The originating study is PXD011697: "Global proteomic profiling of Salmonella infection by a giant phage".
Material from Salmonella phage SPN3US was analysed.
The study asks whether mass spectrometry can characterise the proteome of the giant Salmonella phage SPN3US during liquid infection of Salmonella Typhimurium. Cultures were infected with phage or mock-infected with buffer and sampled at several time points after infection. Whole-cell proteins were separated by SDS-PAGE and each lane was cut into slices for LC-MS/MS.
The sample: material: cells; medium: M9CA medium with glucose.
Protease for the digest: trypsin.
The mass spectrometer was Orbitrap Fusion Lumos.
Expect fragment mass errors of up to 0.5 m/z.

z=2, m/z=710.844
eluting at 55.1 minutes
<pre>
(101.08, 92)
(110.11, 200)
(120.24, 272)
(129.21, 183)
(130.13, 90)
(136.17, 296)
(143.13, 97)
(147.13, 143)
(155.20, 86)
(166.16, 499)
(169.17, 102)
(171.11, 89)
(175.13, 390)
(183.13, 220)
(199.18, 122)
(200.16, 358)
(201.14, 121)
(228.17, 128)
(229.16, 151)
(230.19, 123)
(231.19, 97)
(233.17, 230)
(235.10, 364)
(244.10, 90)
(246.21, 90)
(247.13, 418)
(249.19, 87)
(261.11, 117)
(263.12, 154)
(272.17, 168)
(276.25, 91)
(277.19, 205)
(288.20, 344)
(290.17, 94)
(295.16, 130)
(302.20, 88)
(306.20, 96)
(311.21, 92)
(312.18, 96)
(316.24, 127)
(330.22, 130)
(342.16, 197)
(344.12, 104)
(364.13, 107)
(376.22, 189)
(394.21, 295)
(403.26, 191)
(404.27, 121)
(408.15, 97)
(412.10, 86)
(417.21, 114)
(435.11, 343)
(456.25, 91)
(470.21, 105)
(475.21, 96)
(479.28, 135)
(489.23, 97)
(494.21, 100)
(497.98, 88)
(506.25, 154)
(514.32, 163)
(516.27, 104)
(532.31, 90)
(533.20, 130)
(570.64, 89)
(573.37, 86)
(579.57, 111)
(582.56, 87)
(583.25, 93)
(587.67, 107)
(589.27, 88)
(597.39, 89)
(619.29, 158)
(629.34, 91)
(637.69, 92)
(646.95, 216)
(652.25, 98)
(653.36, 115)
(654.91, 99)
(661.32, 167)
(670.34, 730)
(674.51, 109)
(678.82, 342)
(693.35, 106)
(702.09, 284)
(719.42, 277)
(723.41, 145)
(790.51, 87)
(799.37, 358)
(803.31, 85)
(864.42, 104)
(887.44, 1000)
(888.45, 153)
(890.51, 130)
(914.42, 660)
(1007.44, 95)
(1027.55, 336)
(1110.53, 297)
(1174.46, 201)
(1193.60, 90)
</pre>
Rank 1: VM[Oxidation]M[Oxidation]IDEPAVLDR
Confidence in the match: almost certain, 99%
Modifications: oxidation on M2 and oxidation on M3; Calculated monoisotopic mass: 1419.6738 Da; Bond coverage: 10 of 11
Ion assignments: [(175.13, "y1"), (229.16, "b2-H2O"), (247.13, "b2"), (272.17, "y2-H2O"), (290.17, "y2"), (376.22, "b3-H2O"), (394.21, "b3"), (403.26, "y3"), (479.28, "a4"), (489.23, "b4-H2O"), (514.32, "y9++"), (573.37, "y5"), (653.36, "y6-NH3"), (661.32, "y11++"), (670.34, "y6"), (702.09, "precursor-H2O++"), (799.37, "y7"), (914.42, "y8"), (1027.55, "y9"), (1174.46, "y10")]